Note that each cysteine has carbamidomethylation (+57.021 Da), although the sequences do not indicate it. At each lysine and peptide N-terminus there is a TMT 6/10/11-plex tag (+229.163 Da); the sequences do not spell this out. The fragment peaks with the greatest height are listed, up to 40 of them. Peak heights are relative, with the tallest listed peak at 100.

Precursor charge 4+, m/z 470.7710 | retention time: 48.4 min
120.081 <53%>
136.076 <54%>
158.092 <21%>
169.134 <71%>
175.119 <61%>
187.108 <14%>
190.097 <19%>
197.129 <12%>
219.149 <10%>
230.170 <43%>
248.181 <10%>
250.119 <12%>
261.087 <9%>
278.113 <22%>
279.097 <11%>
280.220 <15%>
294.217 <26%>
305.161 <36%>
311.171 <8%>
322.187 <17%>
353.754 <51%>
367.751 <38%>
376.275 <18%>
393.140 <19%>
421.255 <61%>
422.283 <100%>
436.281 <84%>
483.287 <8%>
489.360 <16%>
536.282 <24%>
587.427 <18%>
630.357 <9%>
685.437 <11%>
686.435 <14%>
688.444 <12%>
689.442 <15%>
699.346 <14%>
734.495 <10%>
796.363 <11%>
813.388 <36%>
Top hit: KFHPVNYDVFR
Probability: 99%
PTMs: only the fixed ones
Calculated mass: 1879.0510 Da
Intensity explained: 70%
Cleavages seen: 9 of 10
From protein: Rho GTPase-activating protein 5 (Arhgap5, P97393)
Residues whose order the peaks leave open: P4-V5
Assignments: 436.281 b3²⁺, 169.134 int. PV-CO, 421.255 y3, 175.119 y1, 136.076 imm(Y), 120.081 imm(F), 230.170 cleaved tag, 367.751 b2²⁺, 305.161 y2-NH3, 813.388 y6, 294.217 b1²⁺, 536.282 y4, 278.113 int. NY, 158.092 y1-NH3, 393.140 int. NYD, 587.427 b1, 322.187 y2, 699.346 y5, 197.129 int. PV, 250.119 int. NY-CO, 279.097 int. YD, 796.363 y6-NH3, 734.495 b2, 311.171 int. PVN

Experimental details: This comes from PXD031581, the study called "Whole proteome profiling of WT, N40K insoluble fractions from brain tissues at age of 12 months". Biological source: Mus musculus. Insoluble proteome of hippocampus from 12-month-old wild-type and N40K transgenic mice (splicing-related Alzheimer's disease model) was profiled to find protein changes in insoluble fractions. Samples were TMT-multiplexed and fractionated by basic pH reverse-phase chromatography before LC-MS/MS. The sample: run type: fraction series; material: hippocampus; time: 12 months of age; extract: RIPA-insoluble fraction (8 M urea, 2% SDS); tmt mix: wild type and N40K transgenic; fraction: 33. Protease used: trypsin. The spectra come from Q Exactive HF, and fragmentation was by HCD.